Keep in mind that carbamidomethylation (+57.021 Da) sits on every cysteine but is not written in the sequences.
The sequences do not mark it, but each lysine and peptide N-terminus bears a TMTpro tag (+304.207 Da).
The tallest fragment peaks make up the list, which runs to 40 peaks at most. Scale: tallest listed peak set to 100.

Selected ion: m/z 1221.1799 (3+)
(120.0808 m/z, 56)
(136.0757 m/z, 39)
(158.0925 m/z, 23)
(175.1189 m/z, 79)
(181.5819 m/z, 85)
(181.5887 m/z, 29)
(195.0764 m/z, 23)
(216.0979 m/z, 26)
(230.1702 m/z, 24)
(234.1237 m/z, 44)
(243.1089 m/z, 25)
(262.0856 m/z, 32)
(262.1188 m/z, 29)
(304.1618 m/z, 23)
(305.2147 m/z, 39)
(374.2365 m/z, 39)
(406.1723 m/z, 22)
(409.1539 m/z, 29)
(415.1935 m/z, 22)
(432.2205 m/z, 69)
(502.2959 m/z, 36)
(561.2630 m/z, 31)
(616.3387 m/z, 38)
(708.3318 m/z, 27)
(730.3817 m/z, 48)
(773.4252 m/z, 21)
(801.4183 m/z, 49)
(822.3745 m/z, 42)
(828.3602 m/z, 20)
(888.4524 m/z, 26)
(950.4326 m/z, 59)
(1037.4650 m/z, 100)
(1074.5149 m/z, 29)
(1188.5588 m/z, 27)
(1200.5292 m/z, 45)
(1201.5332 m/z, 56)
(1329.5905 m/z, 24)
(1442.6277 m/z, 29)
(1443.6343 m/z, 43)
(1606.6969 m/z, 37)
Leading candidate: S(+79.97)QNNASGENFSQM(+15.99)NFYNQYSGANFEQER 0.99
Formula: C145[13C]7H219N42[15N]2O58PS; Mass error: +0.1 ppm; Explained intensity: 82%; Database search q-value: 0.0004; Protein: Inner membrane complex protein 1c, putative (PF3D7_1003600, Q8IK01); Protein positions: 220-247; Residues whose order the peaks leave open: S1-N4, A5-Y16, N17-Q18, G21-A22
Assignments: y9+ 1037.47, y1+ 175.12, y3+ 432.22, y8+ 950.43, F immonium 120.08, y10+ iso1 1201.53, b5-H3PO4+ 801.42, b4-H3PO4+ 730.38, y10+ 1200.53, internal NF-CO 234.12, y12+ iso1 1443.63, y6+ 822.37, Y immonium 136.08, whole tag 305.21, b3-H3PO4+ 616.34, b2-H3PO4+ 502.30, internal M(+15.99)N 262.09, y4+ 561.26, y12+ 1442.63, b8-H3PO4+ 1074.51, internal NF 262.12, internal M(+15.99)NF 409.15, y5+ 708.33, b9-H3PO4+ 1188.56, internal SQ 216.10, b6-H3PO4+ 888.45, internal QN 243.11, y1-NH3+ 158.09, y2+ 304.16, internal YNQ 406.17, y3-NH3+ 415.19, b4+ 828.36

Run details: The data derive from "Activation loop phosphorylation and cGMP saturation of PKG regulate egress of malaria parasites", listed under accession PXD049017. Taxon: Plasmodium falciparum 3D7. Protease for the digest: trypsin. Mass spectrometer: Orbitrap Eclipse. Fragmentation method: HCD.